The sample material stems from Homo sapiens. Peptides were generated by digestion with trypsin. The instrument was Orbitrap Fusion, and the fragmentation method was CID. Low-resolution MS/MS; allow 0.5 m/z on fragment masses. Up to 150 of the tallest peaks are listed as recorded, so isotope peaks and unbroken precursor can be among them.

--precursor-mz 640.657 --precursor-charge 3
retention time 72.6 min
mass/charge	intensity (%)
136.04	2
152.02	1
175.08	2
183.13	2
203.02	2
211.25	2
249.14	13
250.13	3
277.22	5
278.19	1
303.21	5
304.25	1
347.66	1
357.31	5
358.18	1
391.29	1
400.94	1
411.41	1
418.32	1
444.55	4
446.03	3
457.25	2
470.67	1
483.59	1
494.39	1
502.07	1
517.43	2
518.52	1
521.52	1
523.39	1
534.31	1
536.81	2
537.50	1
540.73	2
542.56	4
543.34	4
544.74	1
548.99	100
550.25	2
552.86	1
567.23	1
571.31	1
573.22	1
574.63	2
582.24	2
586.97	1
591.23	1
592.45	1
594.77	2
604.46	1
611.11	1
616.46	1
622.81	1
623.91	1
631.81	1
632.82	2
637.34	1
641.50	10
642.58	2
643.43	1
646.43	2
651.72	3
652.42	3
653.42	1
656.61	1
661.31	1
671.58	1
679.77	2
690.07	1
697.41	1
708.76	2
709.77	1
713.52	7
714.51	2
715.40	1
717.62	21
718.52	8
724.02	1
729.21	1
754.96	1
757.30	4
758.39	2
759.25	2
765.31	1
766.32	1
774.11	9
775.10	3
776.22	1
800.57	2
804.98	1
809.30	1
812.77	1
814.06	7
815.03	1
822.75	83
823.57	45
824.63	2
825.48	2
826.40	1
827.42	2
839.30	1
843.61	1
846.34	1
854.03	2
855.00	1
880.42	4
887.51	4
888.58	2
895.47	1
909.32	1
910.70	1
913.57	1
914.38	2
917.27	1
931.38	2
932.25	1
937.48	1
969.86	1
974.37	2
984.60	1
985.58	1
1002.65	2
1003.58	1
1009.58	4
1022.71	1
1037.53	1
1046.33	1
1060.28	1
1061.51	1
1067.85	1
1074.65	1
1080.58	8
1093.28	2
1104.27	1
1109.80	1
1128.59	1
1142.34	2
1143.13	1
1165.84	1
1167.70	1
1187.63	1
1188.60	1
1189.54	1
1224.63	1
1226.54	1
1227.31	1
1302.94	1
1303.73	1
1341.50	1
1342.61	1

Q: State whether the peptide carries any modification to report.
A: No, nothing to report.

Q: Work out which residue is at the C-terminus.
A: Arginine [R].

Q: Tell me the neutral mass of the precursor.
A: 1918.949 Da = 3 × (m/z − 1.00728).

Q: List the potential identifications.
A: YIPLMDNADSSPVVDKR (confidence 0.99)

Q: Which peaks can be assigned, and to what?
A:
303.21 y2
713.52 y6
887.51 y8
444.55 y8^2
1002.65 y9
651.72 y12^2
717.62 y13^2
774.11 y14^2
822.75 y15^2
548.99 y15^3
277.22 b2
249.14 a2
714.51 y6 13C
888.58 y8 13C
1003.58 y9 13C

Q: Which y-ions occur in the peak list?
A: y2, y6, y8, y9, y12, y13, y14 and y15.

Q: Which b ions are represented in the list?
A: b2.